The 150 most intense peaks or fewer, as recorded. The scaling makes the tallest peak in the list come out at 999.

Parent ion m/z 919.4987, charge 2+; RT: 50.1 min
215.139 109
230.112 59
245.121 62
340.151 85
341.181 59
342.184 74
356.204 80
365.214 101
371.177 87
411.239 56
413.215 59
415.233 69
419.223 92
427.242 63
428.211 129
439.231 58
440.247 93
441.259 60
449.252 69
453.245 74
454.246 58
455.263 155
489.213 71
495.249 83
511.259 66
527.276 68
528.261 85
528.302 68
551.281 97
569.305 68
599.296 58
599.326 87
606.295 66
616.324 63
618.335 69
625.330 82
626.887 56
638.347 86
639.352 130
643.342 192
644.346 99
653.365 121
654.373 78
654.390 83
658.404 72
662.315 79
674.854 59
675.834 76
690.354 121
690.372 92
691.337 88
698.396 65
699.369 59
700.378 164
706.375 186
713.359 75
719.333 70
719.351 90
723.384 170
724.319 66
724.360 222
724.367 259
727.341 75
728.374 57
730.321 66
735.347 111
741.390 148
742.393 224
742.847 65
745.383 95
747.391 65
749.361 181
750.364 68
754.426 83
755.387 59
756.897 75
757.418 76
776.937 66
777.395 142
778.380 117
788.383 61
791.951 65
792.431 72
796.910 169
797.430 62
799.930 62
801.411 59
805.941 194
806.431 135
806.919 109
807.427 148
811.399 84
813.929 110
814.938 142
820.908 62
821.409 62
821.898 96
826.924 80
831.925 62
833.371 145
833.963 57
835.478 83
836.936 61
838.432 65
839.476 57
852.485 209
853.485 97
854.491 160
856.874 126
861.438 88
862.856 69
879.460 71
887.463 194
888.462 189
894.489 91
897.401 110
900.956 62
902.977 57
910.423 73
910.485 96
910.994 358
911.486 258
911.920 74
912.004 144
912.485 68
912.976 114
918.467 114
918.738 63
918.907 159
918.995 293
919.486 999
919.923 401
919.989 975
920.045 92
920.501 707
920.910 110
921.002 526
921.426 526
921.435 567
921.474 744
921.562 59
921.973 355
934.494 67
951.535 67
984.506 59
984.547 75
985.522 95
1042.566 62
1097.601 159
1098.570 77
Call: AGVNLGGTAPLPFPEEIR
Probability: 90%
Explained intensity: 10%
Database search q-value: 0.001
Protein match: Membrane protein (CE91St7_02840, A0A076IX60)
Organism: Phocaeicola dorei
Order not fixed by the main ion series: A1-L5, T8-A9, P10-L11, P12-F13, P14-R18
Peak labels:
  230.112 int(GTA)
  342.184 int(PFP)
  455.263 b(5)
  569.305 b(7)
  625.330 y(5)-H2O
  643.342 y(5)
  644.346 y(5) M+1
  723.384 b(9)-H2O
  724.360 b(9)-NH3
  741.390 b(9)
  887.463 y(7)
  888.462 y(7) M+1
  910.485 parent-H2O 2+
  934.494 b(11)-NH3
  951.535 b(11)
  1097.601 y(9)

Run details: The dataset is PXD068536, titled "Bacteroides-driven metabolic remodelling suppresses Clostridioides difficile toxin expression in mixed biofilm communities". The biological material was derived from Phocaeicola dorei CL02T00C15. Recorded for this sample: strain: CL02T00C15; medium: SAB+ broth. The proteins were cleaved with trypsin. Data acquired on timsTOF Pro.